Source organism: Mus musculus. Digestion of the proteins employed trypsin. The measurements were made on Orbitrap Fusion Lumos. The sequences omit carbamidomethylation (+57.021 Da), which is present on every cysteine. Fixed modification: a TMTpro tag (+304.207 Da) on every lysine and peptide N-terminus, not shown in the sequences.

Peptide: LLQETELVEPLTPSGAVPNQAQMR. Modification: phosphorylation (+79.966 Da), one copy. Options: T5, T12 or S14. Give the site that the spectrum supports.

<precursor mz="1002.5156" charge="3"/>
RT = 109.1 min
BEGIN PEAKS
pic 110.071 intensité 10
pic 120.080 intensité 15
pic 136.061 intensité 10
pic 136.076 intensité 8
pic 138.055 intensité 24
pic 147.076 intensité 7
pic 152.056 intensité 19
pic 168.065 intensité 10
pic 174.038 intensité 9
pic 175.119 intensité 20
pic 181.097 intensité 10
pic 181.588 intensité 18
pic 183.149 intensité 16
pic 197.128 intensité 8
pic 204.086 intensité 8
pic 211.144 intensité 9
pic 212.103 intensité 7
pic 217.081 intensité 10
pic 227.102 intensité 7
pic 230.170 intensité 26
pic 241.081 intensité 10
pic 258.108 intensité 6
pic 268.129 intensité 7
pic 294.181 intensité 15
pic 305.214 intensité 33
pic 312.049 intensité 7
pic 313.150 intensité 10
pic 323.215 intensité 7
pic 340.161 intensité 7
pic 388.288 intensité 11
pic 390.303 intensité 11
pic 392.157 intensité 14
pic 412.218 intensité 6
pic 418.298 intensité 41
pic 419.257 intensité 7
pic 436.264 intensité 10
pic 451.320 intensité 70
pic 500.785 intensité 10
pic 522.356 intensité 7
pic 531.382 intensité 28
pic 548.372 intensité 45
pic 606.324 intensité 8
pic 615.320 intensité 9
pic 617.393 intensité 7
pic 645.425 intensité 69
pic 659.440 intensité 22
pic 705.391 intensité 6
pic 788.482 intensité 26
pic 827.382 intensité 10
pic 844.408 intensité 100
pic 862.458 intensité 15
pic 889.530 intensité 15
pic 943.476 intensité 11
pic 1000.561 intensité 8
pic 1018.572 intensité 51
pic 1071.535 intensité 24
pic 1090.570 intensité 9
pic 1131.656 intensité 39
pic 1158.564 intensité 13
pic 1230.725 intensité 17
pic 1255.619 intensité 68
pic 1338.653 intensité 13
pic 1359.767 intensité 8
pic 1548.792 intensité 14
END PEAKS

T12 is the site: LLQETELVEPLT(+79.97)PSGAVPNQAQMR. Localization to T12 is in line with y11 at 1158.564 and y12 at 1255.619; localization to S14 is not. The ions b6 at 1018.572, b7 at 1131.656 and b8 at 1230.725 fit T12 and not T5.

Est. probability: 0.99
Peaks accounted for:
- 175.119: y1
- 844.408: y7
- 943.476: y8
- 1071.535: y10
- 1158.564: y11
- 1255.619: y12
- 418.298: b1
- 531.382: b2
- 659.440: b3
- 788.482: b4
- 889.530: b5
- 1018.572: b6
- 1131.656: b7
- 1230.725: b8
- 1359.767: b9
- 827.382: y7-17
- 1338.653: y13-98
- 1548.792: y15-98
- 1000.561: b6-18
- 390.303: a1
- 183.149: PL-28 internal
- 197.128: VP internal
- 211.144: PL internal
- 212.103: PN internal
- 227.102: EP internal
- 258.108: QE internal
- 313.150: PSGA internal
- 340.161: PNQ internal
- 392.157: PLT(+79.97) internal
- 412.218: PSGAV internal
- 305.214: whole tag